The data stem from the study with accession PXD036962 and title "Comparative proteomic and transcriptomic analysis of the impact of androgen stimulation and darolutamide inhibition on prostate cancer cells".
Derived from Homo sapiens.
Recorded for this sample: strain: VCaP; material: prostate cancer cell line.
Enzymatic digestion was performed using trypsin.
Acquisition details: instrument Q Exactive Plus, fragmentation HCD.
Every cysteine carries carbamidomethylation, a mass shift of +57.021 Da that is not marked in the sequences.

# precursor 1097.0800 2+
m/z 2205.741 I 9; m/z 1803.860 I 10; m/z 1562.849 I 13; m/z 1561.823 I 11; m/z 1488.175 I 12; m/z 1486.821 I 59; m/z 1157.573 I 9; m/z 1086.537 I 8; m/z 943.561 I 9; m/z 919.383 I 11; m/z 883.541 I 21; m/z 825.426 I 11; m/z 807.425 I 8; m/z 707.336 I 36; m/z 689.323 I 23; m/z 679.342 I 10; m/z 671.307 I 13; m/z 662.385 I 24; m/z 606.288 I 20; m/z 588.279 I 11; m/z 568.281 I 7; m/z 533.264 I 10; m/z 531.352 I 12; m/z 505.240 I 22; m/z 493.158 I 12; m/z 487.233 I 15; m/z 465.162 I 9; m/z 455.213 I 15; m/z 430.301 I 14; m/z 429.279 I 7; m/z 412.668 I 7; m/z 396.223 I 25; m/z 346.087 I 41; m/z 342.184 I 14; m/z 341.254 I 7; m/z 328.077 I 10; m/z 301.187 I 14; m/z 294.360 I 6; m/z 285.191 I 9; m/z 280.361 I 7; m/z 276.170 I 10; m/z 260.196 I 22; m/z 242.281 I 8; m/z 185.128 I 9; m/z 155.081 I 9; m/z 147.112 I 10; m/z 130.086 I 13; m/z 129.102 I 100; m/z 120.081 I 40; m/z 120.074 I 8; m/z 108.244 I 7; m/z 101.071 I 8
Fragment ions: 147.112 is y1+ | 260.196 is y2+ | 430.301 is y4+ | 531.352 is y5+ | 662.385 is y6+ | 1486.821 is y14+ | 505.240 is b5+ | 606.288 is b6+ | 707.336 is b7+ | 129.102 is y1-H2O+ | 130.086 is y1-NH3+ | 341.254 is y3-H2O+ | 487.233 is b5-H2O+ | 588.279 is b6-H2O+ | 689.323 is b7-H2O+ | 679.342 is a7+ | 455.213 is internal-PDEL | 120.081 is immonium F
Match: GGFKDTTPDELLSAVMTAVLK
Conf.: fairly high
Modifications: none | Precursor error: +2.5 ppm | Share of listed intensity explained: 54% | Backbone bonds with an ion: 8 of 20 | From protein: 3-ketoacyl-CoA thiolase, peroxisomal (ACAA1, P09110) | Location: 54-74 | Protein's organism: Homo sapiens